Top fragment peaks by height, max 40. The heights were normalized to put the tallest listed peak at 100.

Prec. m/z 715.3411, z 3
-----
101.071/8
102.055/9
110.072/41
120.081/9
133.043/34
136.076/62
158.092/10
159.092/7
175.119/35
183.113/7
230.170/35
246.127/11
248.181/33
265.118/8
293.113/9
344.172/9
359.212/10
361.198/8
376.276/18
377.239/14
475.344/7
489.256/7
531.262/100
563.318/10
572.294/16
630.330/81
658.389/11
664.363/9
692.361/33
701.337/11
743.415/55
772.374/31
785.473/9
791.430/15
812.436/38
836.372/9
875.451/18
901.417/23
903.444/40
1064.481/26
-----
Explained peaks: y1 = 175.119, y2 = 361.198, y3 = 489.256, y6 = 836.372, b1 = 359.212, b3 = 531.262, b4 = 630.330, b5 = 743.415, b6 = 903.444, y1-NH3 = 158.092, y2-NH3 = 344.172, y4-CH4SO = 572.294, y5-CH4SO = 701.337, y6-CH4SO = 772.374, y7-CH4SO = 901.417, y8-CH4SO = 1064.481, a6 = 875.451, YE-CO internal = 265.118, YE internal = 293.113, immonium Q = 101.071, immonium E = 102.055, immonium C(cam) = 133.043, immonium Y = 136.076, immonium W = 159.092, tag ion = 230.170
Best match: (tmt)-EGDVLC(cam)IYEAEM(ox)QWR - almost certain
Chemical formula: C90[13C]4H143N22[15N]O30S2
Calculated monoisotopic mass: 2142.9917 Da
Intensity explained: 71%
Species: Mus musculus
Precursor neutral mass: 2143.001 Da
Order taken from the database: G2-D3, I7-E9, A10-M12

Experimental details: organism=Mus musculus. Experimental condition: material: skeletal muscle. Enzyme: trypsin. Measurements were performed with Q Exactive HF as the instrument.